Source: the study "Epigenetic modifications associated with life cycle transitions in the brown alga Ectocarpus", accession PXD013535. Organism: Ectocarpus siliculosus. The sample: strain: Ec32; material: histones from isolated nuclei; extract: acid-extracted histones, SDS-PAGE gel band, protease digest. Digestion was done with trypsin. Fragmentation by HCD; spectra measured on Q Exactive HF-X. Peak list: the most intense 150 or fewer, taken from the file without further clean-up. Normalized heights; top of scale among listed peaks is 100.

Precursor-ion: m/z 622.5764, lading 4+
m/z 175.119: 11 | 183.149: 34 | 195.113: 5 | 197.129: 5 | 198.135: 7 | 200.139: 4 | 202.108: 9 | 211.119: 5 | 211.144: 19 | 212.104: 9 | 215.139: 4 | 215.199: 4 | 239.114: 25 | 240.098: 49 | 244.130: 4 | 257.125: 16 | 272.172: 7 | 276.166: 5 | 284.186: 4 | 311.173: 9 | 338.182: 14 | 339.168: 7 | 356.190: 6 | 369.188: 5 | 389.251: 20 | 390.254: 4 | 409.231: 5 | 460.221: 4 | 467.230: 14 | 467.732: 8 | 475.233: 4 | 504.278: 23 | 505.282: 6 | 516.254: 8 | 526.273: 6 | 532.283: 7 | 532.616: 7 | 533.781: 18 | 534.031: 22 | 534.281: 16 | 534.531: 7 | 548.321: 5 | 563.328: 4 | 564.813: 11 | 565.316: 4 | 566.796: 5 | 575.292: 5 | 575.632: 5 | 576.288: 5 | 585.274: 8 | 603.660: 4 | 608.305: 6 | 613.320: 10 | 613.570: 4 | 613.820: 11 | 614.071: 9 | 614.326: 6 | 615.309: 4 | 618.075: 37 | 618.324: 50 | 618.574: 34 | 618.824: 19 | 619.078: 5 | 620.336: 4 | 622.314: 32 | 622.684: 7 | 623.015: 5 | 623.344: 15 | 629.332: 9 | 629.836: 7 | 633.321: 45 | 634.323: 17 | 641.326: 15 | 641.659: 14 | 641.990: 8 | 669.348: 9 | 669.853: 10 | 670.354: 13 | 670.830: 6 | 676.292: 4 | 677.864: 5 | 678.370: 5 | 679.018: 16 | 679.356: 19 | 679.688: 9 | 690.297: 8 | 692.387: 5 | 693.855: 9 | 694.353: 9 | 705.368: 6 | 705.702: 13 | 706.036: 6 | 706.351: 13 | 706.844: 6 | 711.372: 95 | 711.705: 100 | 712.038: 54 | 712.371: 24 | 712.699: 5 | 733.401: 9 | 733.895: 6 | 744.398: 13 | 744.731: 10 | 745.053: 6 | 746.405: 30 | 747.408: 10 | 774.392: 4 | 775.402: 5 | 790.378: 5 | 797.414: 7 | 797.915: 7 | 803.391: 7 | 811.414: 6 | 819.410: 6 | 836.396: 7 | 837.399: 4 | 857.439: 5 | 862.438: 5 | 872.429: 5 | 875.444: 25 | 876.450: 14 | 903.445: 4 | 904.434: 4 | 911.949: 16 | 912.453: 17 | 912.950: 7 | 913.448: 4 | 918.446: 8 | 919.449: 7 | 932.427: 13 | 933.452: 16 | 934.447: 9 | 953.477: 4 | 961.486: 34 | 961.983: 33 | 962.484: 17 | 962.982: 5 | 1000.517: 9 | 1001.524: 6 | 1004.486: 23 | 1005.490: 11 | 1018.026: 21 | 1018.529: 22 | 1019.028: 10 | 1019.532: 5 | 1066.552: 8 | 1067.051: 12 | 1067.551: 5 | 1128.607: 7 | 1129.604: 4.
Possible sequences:
1. QQVPLVNDRFSAKEELEDLTR (confident)
Mods: none; Precursor error: -0.0 ppm; Share of listed intensity explained: 71%; Backbone bonds with an ion: 15 of 20; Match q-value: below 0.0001; Precursor neutral mass: 2486.276 Da; Stretches of unproven order: N7-D8, R9-A12
Fragment assignments: 175.12 -> y1, 183.15 -> internal-PL-CO, 197.13 -> internal-VP, 200.14 -> internal-AK, 211.14 -> internal-PL, 215.14 -> internal-LT, 239.11 -> b2-H2O, 240.10 -> b2-NH3, 244.13 -> y4-NH3++, 257.13 -> b2, 276.17 -> y2, 338.18 -> b3-H2O, 339.17 -> b3-NH3, 356.19 -> b3, 389.25 -> y3, 390.25 -> y3 13C, 504.28 -> y4, 505.28 -> y4 13C, 533.78 -> y18++++, 534.03 -> y18++++ 13C, 534.28 -> y18++++ 13C2, 534.53 -> y18++++ 13C3, 548.32 -> b5-H2O, 566.80 -> y9++, 608.31 -> y15+++, 615.31 -> y5-H2O, 618.08 -> precursor-H2O++++, 618.32 -> precursor-NH3++++, 618.57 -> precursor-NH3++++ 13C, 618.82 -> precursor-NH3++++ 13C2, 619.08 -> precursor-NH3++++ 13C3, 633.32 -> y5, 634.32 -> y5 13C, 641.33 -> y16+++, 641.66 -> y16+++ 13C, 641.99 -> y16+++ 13C2, 669.35 -> b12-H2O++, 669.85 -> b12-H2O++ 13C, 670.35 -> b12-H2O++ 13C2, 679.02 -> y17+++, 679.36 -> y17+++ 13C, 679.69 -> y17+++ 13C2, 711.37 -> y18+++, 711.71 -> y18+++ 13C, 712.04 -> y18+++ 13C2, 712.37 -> y18+++ 13C3, 733.40 -> b13-H2O++, 744.40 -> y19+++, 744.73 -> y19+++ 13C, 746.41 -> y6, 747.41 -> y6 13C, 797.41 -> y13++, 797.92 -> b14-H2O++, 857.44 -> y7-H2O, 862.44 -> b15-H2O++, 875.44 -> y7, 876.45 -> y7 13C, 903.45 -> y15-NH3++, 911.95 -> y15++, 912.45 -> y15++ 13C, 912.95 -> y15++ 13C2, 913.45 -> y15++ 13C3, 961.49 -> y16++, 961.98 -> y16++ 13C, 962.48 -> y16++ 13C2, 962.98 -> y16++ 13C3, 1004.49 -> y8, 1005.49 -> y8 13C, 1018.03 -> y17++, 1018.53 -> y17++ 13C, 1019.03 -> y17++ 13C2, 1019.53 -> y17++ 13C3, 1066.55 -> y18++, 1067.05 -> y18++ 13C, 1067.55 -> y18++ 13C2